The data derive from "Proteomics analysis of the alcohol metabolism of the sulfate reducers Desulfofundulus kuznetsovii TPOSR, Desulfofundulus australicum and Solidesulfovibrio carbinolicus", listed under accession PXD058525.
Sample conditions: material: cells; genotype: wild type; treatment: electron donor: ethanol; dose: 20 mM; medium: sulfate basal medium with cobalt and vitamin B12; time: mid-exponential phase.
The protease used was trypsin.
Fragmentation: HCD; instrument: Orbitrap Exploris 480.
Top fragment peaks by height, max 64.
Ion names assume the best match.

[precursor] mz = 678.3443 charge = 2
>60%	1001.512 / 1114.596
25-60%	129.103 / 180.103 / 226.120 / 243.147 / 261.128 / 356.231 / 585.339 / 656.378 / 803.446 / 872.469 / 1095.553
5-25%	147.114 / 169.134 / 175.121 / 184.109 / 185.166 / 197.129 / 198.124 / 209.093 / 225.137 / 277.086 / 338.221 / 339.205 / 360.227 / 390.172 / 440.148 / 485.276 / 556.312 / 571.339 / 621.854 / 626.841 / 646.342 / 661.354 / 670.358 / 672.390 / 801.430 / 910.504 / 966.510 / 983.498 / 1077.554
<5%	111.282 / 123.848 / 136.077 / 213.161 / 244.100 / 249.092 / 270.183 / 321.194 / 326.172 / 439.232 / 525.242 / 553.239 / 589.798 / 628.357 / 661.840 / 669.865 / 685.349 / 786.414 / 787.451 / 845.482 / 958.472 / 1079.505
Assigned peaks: 147.114 (y1) | 360.227 (y4) | 585.339 (y6) | 656.378 (y7) | 803.446 (y8) | 966.510 (y9) | 1095.553 (y10) | 261.128 (b2) | 390.172 (b3) | 553.239 (b4) | 129.103 (y1-H2O) | 786.414 (y8-NH3) | 197.129 (b2-CH4SO) | 326.172 (b3-CH4SO) | 525.242 (a4) | 646.342 (p-CH4SO²⁺) | 439.232 (internal PQGGV) | 440.148 (internal M[Oxidation]EY) | 136.077 (imm Y)
Suggested sequence: IM[Oxidation]EYFAPQGGVK, firm, 99%
Mods: oxidation on M2; Mass error: +11.0 ppm; Explained intensity: 34%; Backbone bonds with an ion: 7 of 11; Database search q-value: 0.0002; From protein: UDP-glucose 6-dehydrogenase (C3Y92_12650, A0A4P6I2H5); Location: 306-317
Another precursor seems to contribute: NKLEAETPIWR, charge 2, m/z 678.87; its peaks: 175.121 (y1) | 243.147 (b2) | 356.231 (b3) | 485.276 (b4) | 556.312 (b5) | 571.339 (y4) | 672.390 (y5) | 801.430 (y6) | 872.469 (y7) | 1001.512 (y8) | 1114.596 (y9)